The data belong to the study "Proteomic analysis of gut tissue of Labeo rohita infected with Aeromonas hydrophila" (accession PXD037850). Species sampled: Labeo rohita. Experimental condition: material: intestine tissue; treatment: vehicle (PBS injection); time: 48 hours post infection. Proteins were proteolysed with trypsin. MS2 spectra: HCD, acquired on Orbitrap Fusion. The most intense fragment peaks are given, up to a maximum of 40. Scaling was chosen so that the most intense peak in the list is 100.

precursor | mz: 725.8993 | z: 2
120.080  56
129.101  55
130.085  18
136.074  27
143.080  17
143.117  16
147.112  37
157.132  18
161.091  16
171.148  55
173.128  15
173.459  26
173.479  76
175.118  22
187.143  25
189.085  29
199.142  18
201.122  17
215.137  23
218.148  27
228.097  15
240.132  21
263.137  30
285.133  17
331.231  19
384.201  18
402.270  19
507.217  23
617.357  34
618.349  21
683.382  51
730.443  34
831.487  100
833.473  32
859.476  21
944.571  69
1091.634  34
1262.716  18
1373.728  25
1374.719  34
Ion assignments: 147.11 [y1 +K], 218.15 [y2 +A], 331.23 [y3 +I], 402.27 [y4 +A], 617.36 [y6 +SQ], 730.44 [y7 +L], 831.49 [y8 +T], 944.57 [y9 +L], 1091.63 [y10 +F], 1262.72 [y12 +GN], 189.09 [b2 +ST], 507.22 [b5 +GNF], 129.10 [y1-H2O], 130.09 [y1-NH3], 201.12 [y2-NH3], 228.10 [b3-H2O], 161.09 [a2], 187.14 [LT-CO internal], 215.14 [LT internal], 120.08 [imm. F]
Plausible peptides:
#1 STGNFLTLSQAIAK: 0.99
Theoretical neutral mass: 1449.7827 Da; Error: +0.9 ppm; Intensity explained: 54%; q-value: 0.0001; Organism: Labeo rohita; Precursor neutral mass: 1449.784 Da; Residues the ladder does not order: S1-T2, G3-N4, S9-Q10